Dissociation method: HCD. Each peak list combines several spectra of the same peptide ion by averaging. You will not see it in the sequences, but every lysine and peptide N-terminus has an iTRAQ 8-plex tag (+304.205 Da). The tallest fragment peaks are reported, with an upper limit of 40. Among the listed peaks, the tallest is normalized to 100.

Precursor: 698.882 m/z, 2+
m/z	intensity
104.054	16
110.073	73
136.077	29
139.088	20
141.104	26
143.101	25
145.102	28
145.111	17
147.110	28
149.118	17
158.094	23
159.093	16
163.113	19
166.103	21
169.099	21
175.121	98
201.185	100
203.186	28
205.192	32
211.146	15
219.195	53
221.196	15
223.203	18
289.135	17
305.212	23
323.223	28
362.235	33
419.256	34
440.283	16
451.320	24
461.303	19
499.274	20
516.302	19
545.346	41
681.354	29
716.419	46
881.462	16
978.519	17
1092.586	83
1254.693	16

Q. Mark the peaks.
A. 175.121 y1, 516.302 y4, 716.419 y6, 419.256 b1, 681.354 b3, 881.462 b5, 978.519 b6, 158.094 y1-NH3, 289.135 y2-NH3, 499.274 y4-NH3, 104.054 immonium M, 305.212 whole tag

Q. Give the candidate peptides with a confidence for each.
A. NFDLSPLMR
Confidence in the match: secure, 99%

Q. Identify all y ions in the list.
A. y1, y4 and y6.

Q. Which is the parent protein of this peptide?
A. Small heat shock protein IbpB (ibpB, P0C058), residues 3 to 11.

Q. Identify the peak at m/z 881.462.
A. What appears at m/z 881.462 is b5, namely the first 5 residues (NFDLS), charge 1+.